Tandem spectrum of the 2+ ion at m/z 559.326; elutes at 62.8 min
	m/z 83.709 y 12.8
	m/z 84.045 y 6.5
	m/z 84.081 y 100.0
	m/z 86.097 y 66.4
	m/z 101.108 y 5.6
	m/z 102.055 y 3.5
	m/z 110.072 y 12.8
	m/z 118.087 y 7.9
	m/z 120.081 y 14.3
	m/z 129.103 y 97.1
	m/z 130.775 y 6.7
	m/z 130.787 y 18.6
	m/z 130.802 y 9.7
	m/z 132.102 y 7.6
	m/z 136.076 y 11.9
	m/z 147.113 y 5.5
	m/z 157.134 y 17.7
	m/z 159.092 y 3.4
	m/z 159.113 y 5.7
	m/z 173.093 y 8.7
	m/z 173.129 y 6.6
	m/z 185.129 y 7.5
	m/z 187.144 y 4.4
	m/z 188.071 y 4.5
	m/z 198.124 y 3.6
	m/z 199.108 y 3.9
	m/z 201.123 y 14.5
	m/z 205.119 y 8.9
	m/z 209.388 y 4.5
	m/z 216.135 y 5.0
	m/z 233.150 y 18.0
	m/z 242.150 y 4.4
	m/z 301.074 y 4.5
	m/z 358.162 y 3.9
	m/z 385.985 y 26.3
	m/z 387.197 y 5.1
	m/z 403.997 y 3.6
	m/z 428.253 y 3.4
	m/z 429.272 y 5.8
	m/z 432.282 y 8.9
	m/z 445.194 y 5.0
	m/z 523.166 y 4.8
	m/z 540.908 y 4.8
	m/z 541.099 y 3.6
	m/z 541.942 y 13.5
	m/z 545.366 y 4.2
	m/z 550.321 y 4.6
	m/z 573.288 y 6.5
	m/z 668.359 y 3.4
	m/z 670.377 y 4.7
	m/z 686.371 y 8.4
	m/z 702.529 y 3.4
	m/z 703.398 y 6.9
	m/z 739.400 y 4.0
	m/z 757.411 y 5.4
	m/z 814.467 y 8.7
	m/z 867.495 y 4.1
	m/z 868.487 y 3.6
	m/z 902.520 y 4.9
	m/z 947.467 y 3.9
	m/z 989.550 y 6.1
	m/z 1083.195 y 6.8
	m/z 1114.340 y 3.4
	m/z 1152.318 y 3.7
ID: KSLEDLKATL
Match confidence: 0.99
Modifications: none
Share of listed intensity explained: 42%
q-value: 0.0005
From protein: CAP-Gly domain-containing linker protein 2 (CLIP2, Q9UDT6)
Observed mass: 1116.637 Da
Assigned peaks: y1 at 132.10; y2 at 233.15; y4 at 432.28; y5 at 545.37; y8 at 902.52; y9 at 989.55; b2 at 216.14; b5 at 573.29; b6 at 686.37; b7 at 814.47; b2-H2O at 198.12; b2-NH3 at 199.11; b6-H2O at 668.36; b8-H2O at 867.50; a1 at 101.11; parent-H2O 2+ at 550.32; internal-LED at 358.16; internal-DLKA at 428.25; internal-SLED at 445.19; immonium E-H2O at 84.05; immonium K-NH3 at 84.08; immonium L/I at 86.10; immonium E at 102.06

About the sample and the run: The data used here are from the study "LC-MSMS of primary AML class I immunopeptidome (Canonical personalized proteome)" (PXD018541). The biological source of the sample is Homo sapiens. The study sought tumor-specific antigens for an anti-leukemia vaccine by deep profiling of MHC class I-presented peptides from primary acute myeloid leukemia samples of 19 patients. Immunopeptidomes were searched against personalized canonical proteomes derived from each patient's RNA sequencing. One patient sample was expanded as a xenograft tumor in immunodeficient mice. Experimental condition: material: leukemic blasts; clinical group: acute myeloid leukemia; extract: MHC class I peptides. Protease: none. Which instrument? Q Exactive HF.